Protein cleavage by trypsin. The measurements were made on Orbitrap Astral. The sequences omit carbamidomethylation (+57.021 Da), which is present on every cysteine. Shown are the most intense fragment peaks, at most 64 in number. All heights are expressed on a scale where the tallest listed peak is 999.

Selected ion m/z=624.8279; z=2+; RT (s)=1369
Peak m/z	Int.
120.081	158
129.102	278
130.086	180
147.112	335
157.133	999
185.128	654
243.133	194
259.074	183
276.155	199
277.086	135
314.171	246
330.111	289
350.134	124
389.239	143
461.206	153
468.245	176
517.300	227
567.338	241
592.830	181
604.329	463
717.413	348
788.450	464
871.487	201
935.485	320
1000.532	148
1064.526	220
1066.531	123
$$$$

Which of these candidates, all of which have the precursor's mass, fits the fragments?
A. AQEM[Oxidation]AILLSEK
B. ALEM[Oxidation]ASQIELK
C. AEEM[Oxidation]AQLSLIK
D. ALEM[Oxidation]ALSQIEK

ALEM[Oxidation]ALSQIEK, labeled D. How many b and y ions does each candidate match? 2 for A, 10 for B, 1 for C and 13 for D.

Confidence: confident
Matched peaks: y1-H2O = 129.102; y1-NH3 = 130.086; y1 = 147.112; a2 = 157.133; b2 = 185.128; internal-LE = 243.133; internal-EM[Oxidation]-H2O = 259.074; y2 = 276.155; internal-EM[Oxidation] = 277.086; b3 = 314.171; y3 = 389.239; b4 = 461.206; y8^2+ = 468.245; y4 = 517.300; prec-CH4SO^2+ = 592.830; y5 = 604.329; y6 = 717.413; y7 = 788.450; y8-CH4SO = 871.487; y8 = 935.485; y9-CH4SO = 1000.532; y9 = 1064.526